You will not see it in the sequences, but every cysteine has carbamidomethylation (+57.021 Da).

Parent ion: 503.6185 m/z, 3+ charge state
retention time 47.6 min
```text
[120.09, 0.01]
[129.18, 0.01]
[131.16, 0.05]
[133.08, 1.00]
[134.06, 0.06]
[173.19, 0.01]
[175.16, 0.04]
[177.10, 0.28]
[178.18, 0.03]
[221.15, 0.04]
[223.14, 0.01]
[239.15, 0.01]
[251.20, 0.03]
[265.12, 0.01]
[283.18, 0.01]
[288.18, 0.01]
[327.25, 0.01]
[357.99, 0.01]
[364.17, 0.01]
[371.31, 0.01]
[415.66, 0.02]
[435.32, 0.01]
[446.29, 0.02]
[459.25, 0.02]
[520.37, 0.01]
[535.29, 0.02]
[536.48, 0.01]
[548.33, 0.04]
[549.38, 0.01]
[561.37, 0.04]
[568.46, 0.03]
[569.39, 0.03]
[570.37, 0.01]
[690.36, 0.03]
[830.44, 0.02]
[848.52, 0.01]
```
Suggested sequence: LHLLAIGTEDGTLR
Match confidence: fairly high
Modified residues: none; Precursor error: -1.4 ppm; Explained intensity: 11%; Bonds covered: 6 of 13
Peak annotations:
- 175.16: y1
- 446.29: y4
- 561.37: y5
- 690.36: y6
- 251.20: b2
- 548.33: b5
- 415.66: y8-18(2+)
- 549.38: b5 iso1

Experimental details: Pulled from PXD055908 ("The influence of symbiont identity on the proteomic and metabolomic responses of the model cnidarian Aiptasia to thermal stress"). Derived from Exaiptasia diaphana. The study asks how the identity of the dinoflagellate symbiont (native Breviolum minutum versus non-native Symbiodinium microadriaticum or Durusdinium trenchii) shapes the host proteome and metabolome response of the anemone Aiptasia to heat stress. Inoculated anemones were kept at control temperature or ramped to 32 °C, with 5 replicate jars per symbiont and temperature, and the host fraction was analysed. Enzyme: trypsin. Acquired on Orbitrap Fusion Lumos with HCD. Fragment masses are of low resolution, good to about 0.5 m/z.